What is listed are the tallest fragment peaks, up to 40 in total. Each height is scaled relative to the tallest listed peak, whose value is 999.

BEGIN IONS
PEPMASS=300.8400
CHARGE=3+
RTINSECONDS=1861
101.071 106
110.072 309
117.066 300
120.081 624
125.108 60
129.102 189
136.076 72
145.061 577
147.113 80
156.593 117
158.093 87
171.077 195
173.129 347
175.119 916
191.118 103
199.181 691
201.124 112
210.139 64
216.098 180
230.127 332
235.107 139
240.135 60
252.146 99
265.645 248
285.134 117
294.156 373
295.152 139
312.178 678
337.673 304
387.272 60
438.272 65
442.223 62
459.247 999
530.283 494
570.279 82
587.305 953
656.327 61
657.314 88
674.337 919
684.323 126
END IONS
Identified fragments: 175.119 is y1 | 312.178 is y2 | 156.593 is y2^2+ | 459.247 is y3 | 230.127 is y3^2+ | 530.283 is y4 | 265.645 is y4^2+ | 587.305 is y5 | 294.156 is y5^2+ | 674.337 is y6 | 337.673 is y6^2+ | 158.093 is y1-17 | 295.152 is y2-17 | 442.223 is y3-17 | 570.279 is y5-17 | 656.327 is y6-18 | 657.314 is y6-17 | 199.181 is a2 | 117.066 is internal SG-28 | 145.061 is internal SG | 173.129 is internal LS-28 | 201.124 is internal LS | 216.098 is internal SGA | 285.134 is internal FH | 110.072 is H immonium | 120.081 is F immonium
Top candidate: LLSGAFHR
ID confidence: 99%
Theoretical neutral mass: 899.4977 Da | Precursor error: +0.5 ppm | Backbone bonds with an ion: 6 of 7 | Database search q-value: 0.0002 | Measured neutral mass: 899.498 Da

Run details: The sample originates from Clostridioides difficile 630. The study characterises CotL, a spore coat protein of Clostridioides difficile needed for assembly of the spore coat and exosporium. Shotgun proteomics of purified spores was used to identify spore proteins. Only one run, from strain 630 spores, is deposited here. Experimental condition: strain: 630; material: spores; extract: total spore proteins, urea 8 M. The sample was digested using trypsin. The measurements used Q Exactive HF as the mass spectrometer and HCD for fragmentation.